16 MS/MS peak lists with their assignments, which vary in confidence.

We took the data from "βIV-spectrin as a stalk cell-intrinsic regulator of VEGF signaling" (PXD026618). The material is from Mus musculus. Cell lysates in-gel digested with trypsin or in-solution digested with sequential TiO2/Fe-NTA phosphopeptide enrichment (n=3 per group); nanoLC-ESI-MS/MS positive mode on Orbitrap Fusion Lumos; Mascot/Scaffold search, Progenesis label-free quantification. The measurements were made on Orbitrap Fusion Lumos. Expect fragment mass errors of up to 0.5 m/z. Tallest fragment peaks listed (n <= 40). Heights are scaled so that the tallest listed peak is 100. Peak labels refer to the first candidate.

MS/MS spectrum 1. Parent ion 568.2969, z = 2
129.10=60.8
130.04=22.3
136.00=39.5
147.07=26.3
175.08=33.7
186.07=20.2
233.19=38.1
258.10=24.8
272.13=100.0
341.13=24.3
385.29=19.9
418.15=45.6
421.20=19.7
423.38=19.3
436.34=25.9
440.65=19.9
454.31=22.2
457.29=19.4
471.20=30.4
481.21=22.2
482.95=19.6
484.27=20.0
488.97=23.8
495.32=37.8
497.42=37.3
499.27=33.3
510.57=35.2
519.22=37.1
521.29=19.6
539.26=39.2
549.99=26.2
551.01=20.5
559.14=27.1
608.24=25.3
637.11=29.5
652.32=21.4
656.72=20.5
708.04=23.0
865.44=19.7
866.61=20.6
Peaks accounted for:
272.13 y2
539.26 y5-H3PO4
519.22 prec-H3PO4^2+
175.08 y1
499.27 b5
637.11 y5
559.14 prec-H2O^2+
341.13 y3-H3PO4
481.21 b5-H2O or b9^2+
652.32 y6-H3PO4
186.07 b2
421.20 y3-H2O
Peptide: KGSLLPTS(ph)PR [very likely, 95%]

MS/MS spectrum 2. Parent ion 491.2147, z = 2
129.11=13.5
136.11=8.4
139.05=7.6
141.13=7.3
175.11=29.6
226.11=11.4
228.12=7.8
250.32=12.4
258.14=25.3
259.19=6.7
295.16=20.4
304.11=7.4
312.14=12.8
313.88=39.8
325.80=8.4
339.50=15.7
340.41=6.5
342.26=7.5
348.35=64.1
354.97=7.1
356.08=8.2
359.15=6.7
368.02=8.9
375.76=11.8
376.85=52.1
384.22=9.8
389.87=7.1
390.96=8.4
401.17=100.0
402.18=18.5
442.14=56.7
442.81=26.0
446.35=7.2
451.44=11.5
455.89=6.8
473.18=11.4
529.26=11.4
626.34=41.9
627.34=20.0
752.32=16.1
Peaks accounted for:
401.17 y3
348.35 y6-H3PO4^2+
442.14 prec-H3PO4^2+
376.85 y7-H3PO4^2+
626.34 y5
313.88 y5^2+
175.11 y1
258.14 b3-H3PO4
627.34 y5 iso1
402.18 y3 iso1
752.32 y7-H3PO4
529.26 y4
384.22 y3-NH3
356.08 b3
304.11 y2
354.97 b4-H3PO4
Peptide: MGS(ph)PKPER [near certain, 99%]

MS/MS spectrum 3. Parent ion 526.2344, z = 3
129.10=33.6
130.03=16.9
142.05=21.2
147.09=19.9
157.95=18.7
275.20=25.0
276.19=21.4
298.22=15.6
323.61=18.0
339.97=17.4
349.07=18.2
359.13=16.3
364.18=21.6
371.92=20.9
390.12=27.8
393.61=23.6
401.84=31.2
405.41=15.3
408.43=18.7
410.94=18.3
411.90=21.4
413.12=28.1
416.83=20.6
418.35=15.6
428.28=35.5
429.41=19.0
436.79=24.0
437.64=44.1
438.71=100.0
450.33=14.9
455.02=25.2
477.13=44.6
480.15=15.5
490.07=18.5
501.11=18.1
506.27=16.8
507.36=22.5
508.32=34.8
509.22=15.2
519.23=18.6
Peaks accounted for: none
Peptide: no reliable match

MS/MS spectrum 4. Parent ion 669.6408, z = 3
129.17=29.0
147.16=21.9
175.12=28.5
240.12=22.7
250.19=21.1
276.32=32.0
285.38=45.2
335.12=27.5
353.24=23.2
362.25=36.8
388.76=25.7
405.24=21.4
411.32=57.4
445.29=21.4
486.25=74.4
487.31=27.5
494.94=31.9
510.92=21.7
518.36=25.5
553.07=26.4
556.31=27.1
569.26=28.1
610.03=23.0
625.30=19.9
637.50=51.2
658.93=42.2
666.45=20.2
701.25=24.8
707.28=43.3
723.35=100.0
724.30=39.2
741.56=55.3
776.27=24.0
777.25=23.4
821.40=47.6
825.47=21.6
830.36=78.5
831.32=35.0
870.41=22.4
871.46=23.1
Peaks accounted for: none
Peptide: unidentified

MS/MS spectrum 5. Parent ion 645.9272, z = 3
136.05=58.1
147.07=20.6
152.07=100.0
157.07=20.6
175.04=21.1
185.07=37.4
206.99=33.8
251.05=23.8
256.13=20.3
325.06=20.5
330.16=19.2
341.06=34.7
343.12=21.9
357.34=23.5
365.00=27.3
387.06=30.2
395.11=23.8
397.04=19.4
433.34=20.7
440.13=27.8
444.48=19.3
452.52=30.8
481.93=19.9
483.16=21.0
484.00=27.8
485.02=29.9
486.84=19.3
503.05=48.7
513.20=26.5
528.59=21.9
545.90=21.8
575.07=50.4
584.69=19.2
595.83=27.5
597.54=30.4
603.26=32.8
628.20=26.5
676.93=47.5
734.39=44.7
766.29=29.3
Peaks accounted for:
152.07 y2^2+
136.05 imm(Y)
503.05 y7^2+
676.93 y10^2+
734.39 y11^2+
185.07 b2-H3PO4
603.26 y4
766.29 y5
440.13 y3
175.04 y1
157.07 y1-H2O
Peptide: S(ph)DSVDYGQTHYYHQR [likely, 75%]; or SDS(ph)VDYGQTHYYHQR [long shot, 20%]
The fragments leave the site open.

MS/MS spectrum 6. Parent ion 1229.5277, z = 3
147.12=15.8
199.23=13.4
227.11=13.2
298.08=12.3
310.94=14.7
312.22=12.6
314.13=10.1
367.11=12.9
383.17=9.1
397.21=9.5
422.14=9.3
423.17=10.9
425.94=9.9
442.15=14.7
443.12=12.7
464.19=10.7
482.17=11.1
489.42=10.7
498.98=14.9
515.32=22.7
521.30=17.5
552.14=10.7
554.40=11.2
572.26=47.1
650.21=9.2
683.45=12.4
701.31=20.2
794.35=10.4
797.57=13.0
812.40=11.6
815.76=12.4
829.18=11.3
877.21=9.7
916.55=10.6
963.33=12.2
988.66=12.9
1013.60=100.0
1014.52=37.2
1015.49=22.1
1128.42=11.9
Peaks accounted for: none
Peptide: not identified

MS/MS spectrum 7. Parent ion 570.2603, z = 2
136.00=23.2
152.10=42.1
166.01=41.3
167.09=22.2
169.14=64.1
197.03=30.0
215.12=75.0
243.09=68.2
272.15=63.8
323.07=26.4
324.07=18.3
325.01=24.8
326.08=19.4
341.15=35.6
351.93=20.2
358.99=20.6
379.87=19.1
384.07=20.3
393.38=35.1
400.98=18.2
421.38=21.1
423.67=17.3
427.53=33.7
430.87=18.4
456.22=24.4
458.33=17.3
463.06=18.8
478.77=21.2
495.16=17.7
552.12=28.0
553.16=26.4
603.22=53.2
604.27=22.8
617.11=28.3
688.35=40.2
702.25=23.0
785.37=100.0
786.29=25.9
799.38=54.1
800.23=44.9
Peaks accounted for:
215.12 a2
243.09 b2
272.15 y2
799.38 y7-H3PO4
603.22 y5-H3PO4
341.15 y3-H3PO4
456.22 y4-H3PO4
702.25 y6-H3PO4
604.27 y5-H3PO4 iso1
351.93 y6-H3PO4^2+
400.98 y6^2+
Peptide: LEPVFDS(ph)PR [near certain, 99%]

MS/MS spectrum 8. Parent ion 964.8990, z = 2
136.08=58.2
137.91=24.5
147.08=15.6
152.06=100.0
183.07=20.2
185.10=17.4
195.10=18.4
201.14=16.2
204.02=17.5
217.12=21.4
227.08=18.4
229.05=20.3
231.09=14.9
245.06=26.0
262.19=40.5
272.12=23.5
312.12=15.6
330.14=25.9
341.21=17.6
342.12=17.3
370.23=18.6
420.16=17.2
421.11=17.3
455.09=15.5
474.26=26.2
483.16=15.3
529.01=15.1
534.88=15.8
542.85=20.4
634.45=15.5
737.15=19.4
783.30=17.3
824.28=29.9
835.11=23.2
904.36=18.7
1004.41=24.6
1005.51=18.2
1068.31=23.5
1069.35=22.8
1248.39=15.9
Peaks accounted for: none
Peptide: not identified

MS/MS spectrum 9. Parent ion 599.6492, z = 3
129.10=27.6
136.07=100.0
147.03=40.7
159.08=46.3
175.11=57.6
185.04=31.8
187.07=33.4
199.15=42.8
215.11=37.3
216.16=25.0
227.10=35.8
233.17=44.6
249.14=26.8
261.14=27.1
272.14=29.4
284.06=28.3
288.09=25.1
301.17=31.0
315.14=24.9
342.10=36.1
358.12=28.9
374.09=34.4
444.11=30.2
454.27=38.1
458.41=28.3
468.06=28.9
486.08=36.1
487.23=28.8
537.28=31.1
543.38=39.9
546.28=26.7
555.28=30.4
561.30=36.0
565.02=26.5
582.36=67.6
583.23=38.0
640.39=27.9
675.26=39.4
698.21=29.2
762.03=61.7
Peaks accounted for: none
Peptide: unassigned

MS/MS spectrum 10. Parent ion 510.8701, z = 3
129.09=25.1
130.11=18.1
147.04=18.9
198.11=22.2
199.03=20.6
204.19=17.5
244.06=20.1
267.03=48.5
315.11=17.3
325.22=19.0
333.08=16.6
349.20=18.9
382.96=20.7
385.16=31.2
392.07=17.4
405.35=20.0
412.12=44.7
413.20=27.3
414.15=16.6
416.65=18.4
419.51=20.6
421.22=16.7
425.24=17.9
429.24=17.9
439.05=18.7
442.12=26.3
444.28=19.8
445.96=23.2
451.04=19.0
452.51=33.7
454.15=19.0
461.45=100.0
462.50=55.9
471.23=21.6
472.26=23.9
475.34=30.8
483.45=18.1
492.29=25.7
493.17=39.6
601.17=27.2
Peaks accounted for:
385.16 b3
601.17 b5
472.26 b4
444.28 y4-H2O or a4
454.15 b4-H2O
147.04 y1
204.19 y2
315.11 y3-H2O
333.08 y3
Peptide: RVESEES(ph)GDEEGK [near certain, 98%]

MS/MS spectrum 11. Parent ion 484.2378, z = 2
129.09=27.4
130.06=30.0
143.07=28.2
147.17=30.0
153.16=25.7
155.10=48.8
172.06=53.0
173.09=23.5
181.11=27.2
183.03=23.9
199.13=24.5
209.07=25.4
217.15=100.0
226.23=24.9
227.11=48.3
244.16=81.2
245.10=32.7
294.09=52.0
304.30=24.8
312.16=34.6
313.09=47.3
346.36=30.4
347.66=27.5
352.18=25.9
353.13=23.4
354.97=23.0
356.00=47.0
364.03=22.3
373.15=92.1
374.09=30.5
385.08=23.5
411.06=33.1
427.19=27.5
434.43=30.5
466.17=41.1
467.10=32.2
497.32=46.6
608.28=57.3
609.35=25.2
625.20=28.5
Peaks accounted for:
217.15 a2
373.15 b3
244.16 y2
227.11 b2-H2O
313.09 y3-H3PO4 or y6-H3PO4^2+
497.32 y5-H3PO4
411.06 y3
374.09 b3 iso1
147.17 y1
427.19 b4-NH3
129.09 y1-H2O
Peptide: MLQAIS(ph)PK [likely, 65%]; or MLQALS(ph)PK [long shot, 35%]
Mass alone cannot separate the I and L versions.

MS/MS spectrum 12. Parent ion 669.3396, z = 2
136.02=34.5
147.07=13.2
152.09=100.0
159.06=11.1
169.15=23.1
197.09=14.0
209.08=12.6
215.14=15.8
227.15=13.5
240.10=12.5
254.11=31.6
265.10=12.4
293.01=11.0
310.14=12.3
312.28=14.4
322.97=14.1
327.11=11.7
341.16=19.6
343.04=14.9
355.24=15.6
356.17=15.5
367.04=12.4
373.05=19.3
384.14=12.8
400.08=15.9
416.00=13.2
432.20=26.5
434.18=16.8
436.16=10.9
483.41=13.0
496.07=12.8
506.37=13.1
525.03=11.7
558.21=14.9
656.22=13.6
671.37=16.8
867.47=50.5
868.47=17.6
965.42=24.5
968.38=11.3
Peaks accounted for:
867.47 y9-H3PO4
254.11 b3-H2O
432.20 y4
965.42 y9
373.05 b4
671.37 y7-H3PO4
355.24 b4-H2O
558.21 y6-H3PO4
656.22 y6
147.07 y1
483.41 y9^2+
159.06 b2
Peptide: ASITPVLGS(ph)PSTK [very likely, 90%]

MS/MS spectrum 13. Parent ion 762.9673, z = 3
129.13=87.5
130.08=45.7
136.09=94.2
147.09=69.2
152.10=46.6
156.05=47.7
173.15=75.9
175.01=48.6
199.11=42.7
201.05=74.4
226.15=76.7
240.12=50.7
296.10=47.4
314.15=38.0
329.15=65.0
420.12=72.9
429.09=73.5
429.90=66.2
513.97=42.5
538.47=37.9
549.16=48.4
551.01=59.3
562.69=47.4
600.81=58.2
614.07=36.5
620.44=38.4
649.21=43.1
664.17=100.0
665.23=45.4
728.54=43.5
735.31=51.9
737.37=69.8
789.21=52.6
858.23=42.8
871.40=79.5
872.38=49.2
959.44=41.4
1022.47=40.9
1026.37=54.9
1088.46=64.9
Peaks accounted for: none
Peptide: not identified

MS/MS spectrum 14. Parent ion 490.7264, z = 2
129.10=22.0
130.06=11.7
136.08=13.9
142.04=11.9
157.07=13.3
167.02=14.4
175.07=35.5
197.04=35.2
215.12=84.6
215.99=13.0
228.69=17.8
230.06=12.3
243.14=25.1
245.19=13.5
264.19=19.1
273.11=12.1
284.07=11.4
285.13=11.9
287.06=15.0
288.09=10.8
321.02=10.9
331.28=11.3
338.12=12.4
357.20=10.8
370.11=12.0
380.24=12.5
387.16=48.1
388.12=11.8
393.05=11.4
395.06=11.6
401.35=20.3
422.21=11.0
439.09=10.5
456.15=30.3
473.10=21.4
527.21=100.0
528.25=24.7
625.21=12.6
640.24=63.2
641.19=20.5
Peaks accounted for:
527.21 y5-H3PO4
215.12 a2
640.24 y6-H3PO4
387.16 y3
175.07 y1
456.15 y4-H3PO4
243.14 b2
528.25 y5-H3PO4 iso1
641.19 y6-H3PO4 iso1
157.07 y1-H2O
625.21 y5
338.12 b3-H2O
273.11 y2-NH3
370.11 y3-NH3 or y6^2+
388.12 y3 iso1
Peptide: EILAS(ph)PDR [near certain, 99%]

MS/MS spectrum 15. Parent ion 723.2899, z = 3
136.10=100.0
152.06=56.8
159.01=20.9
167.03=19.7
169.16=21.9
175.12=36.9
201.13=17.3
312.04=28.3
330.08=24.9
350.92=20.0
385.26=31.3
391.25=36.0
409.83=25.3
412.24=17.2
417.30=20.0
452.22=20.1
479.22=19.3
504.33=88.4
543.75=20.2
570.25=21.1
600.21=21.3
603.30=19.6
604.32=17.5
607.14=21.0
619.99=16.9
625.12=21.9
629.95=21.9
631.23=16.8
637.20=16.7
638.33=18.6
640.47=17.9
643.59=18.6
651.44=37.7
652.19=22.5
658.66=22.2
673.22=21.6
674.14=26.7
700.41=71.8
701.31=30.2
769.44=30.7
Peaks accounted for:
136.10 imm(Y)
504.33 y4
700.41 y6
651.44 b12^2+
175.12 y1
391.25 y3
385.26 y7-H3PO4^2+
769.44 y7-H3PO4
701.31 y6 iso1
600.21 b7-H3PO4
159.01 b2
350.92 y6^2+
603.30 y5
638.33 y11-H3PO4^2+
Peptide: ASSGDIS(ph)PYDNNS(ph)PVLSER [likely, 80%]; or ASS(ph)GDISPYDNNS(ph)PVLSER [long shot, 10%]
The fragments leave the site open.

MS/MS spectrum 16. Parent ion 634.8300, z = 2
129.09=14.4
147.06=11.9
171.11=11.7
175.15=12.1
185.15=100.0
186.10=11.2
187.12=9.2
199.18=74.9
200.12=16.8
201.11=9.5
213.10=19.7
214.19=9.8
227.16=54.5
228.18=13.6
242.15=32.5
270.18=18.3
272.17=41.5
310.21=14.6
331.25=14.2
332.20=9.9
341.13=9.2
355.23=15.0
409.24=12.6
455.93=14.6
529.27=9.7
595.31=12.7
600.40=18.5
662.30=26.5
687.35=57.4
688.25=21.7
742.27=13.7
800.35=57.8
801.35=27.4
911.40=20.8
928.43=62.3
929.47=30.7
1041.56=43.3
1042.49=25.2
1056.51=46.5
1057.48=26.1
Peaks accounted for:
928.43 y8-H3PO4
800.35 y7-H3PO4
687.35 y6-H3PO4
1056.51 y9-H3PO4
242.15 b2
929.47 y8-H3PO4 iso1
801.35 y7-H3PO4 iso1
1057.48 y9-H3PO4 iso1
688.25 y6-H3PO4 iso1
129.09 y1-H2O
147.06 y1
Peptide: IKKIQPS(ph)MDK isolated at M+1 [very likely, 95%]